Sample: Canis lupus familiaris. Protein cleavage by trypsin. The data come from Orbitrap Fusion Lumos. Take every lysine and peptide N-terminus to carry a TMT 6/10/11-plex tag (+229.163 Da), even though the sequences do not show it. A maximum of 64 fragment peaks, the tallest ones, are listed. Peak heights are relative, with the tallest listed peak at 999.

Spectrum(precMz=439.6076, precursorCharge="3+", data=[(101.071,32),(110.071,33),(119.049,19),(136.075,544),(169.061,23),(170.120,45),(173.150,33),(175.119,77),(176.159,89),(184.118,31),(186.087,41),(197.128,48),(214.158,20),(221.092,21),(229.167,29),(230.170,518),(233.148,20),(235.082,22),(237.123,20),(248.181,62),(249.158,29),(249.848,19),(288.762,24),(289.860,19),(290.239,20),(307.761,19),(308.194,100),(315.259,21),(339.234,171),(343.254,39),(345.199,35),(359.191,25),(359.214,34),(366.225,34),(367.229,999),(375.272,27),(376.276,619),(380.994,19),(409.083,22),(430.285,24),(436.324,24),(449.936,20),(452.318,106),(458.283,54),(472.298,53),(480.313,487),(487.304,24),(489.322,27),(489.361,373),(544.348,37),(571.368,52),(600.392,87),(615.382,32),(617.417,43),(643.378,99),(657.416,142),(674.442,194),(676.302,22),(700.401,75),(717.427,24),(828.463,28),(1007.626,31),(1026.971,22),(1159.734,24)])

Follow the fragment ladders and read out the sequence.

Precursor (3+) at m/z 439.6076: neutral mass 1315.801 Da.

y series, C-terminal residue first, counted from water plus a proton (19.018):
y1 376.276: +357.258 = K(+229.16)
y2 489.361: +113.085 = L/I
y3 617.417: +128.056 = Q
y4 674.442: +57.025 = G
From the last y ion to the intact peptide (MH+): 642.37 = a gap that this step does not resolve

Reading the b ions from the N-terminus, with a proton (1.007) as the start:
b1 367.229: +366.222 = H with the terminal +229.16
b2 480.313: +113.084 = L/I
b3 643.378: +163.065 = Y
b4 700.401: +57.023 = G
b5 828.463: +128.062 = Q
End of the b ladder to MH+ - H2O: 470.33 = a gap that may be K(+229.16) + L/I (this step gives no order)

The peptide comes out as HLYGQLK, calculated mass 1315.802 Da. The mass differences alone cannot distinguish L from I.

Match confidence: 99%
Interpreted peaks: {"376.28": "y1", "489.36": "y2", "617.42": "y3", "674.44": "y4", "367.23": "b1", "184.12": "b1++", "480.31": "b2", "643.38": "b3", "700.40": "b4", "828.46": "b5", "600.39": "y3-NH3", "657.42": "y4-NH3", "339.23": "a1", "452.32": "a2", "615.38": "a3", "186.09": "GQ internal", "221.09": "YG internal", "101.07": "Imm-Q", "110.07": "Imm-H", "136.08": "Imm-Y", "230.17": "whole tag"}